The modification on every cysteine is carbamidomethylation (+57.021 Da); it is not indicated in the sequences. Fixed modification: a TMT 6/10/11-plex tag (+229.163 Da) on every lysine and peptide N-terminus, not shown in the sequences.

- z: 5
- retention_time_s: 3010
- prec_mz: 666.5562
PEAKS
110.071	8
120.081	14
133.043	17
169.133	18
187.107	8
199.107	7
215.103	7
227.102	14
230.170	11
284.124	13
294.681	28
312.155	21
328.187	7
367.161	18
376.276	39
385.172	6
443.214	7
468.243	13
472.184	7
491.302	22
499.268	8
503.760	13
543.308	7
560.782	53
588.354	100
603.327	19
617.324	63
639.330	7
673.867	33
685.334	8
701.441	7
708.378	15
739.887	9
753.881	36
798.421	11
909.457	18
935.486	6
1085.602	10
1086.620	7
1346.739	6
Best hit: GPDGELHANLLCPVDVLDVPEGTLPDK [near certain, 99%]
Elemental formula: C141[13C]8H240N34[15N]2O47S
Explained intensity: 85%
Bond coverage: 15 of 26
Species: Homo sapiens
Order not shown by the fragments: G1-D3, G4-E5, P13-D15, V16-V19, P20-T23
Peaks accounted for: 110.071 Imm-H; 133.043 Imm-C(cam); 187.107 internal VD-CO; 199.107 internal PE-CO; 215.103 internal VD; 227.102 internal PE; 230.170 tag ion; 284.124 internal PEG; 294.681 y3²⁺; 312.155 internal PVD; 328.187 internal DVL; 376.276 y1; 385.172 internal PEGT; 443.214 internal DVLD; 468.243 b7²⁺; 472.184 internal CPVD; 491.302 y2; 499.268 b3; 503.760 b8²⁺; 543.308 y8²⁺; 560.782 b9²⁺; 588.354 y3; 617.324 b10²⁺; 639.330 internal PVDVLD; 673.867 b11²⁺; 685.334 b5; 701.441 y4; 753.881 b12²⁺; 798.421 b6; 909.457 b15²⁺; 935.486 b7; 1085.602 y8

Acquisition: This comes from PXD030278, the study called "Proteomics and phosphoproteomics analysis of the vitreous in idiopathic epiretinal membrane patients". The sample is from Homo sapiens. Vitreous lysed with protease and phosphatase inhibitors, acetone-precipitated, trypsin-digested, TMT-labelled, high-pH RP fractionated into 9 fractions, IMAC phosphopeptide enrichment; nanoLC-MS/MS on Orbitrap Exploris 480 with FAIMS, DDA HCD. Proteins were cut into peptides with trypsin. Peptides were fragmented with HCD and the spectra were recorded on Orbitrap Exploris 480.